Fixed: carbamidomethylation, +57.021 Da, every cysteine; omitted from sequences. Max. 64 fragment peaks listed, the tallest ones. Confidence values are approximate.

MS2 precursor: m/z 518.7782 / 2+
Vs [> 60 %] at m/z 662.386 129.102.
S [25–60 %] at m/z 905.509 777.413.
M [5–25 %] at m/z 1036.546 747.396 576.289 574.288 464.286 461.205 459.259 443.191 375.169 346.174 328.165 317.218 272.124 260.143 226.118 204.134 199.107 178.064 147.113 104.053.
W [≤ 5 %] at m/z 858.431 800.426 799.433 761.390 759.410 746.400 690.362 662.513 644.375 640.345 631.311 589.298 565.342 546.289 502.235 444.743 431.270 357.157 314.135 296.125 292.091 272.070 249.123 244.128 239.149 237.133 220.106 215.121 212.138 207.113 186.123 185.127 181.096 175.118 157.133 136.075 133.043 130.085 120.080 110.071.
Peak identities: [(147.113, "y(1) +K"), (204.134, "y(2) +G"), (317.218, "y(3) +L"), (464.286, "y(4) +F"), (662.386, "y(6) +PT"), (777.413, "y(7) +D"), (905.509, "y(8) +K"), (260.143, "b(2) +MK"), (375.169, "b(3) +D"), (129.102, "y(1)-H2O"), (130.085, "y(1)-NH3"), (186.123, "y(2)-H2O"), (644.375, "y(6)-H2O"), (759.410, "y(7)-H2O"), (444.743, "y(8)-NH3++"), (357.157, "b(3)-H2O"), (1036.546, "prec"), (181.096, "internal PT-H2O"), (199.107, "internal PT"), (244.128, "internal KD"), (249.123, "internal TF"), (296.125, "internal DPT-H2O"), (314.135, "internal DPT"), (328.165, "internal PTF-H2O"), (346.174, "internal PTF"), (459.259, "internal PTFL"), (461.205, "internal DPTF"), (104.053, "M immonium"), (120.080, "F immonium")]
Best match: MKDPTFLGK
Estimated confidence: 0.99
Modifications: none
Elemental formula: C47H77N11O13S
Precursor error: -0.4 ppm
Cleavages seen: 7 of 8
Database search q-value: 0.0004
Precursor neutral mass: 1035.542 Da
Residues the ladder does not order: P4-T5

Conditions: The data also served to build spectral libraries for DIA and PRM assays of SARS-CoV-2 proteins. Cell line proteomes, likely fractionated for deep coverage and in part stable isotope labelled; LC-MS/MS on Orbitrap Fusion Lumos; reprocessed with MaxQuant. Proteins were subjected to digestion with trypsin. Source instrument: Orbitrap Fusion Lumos.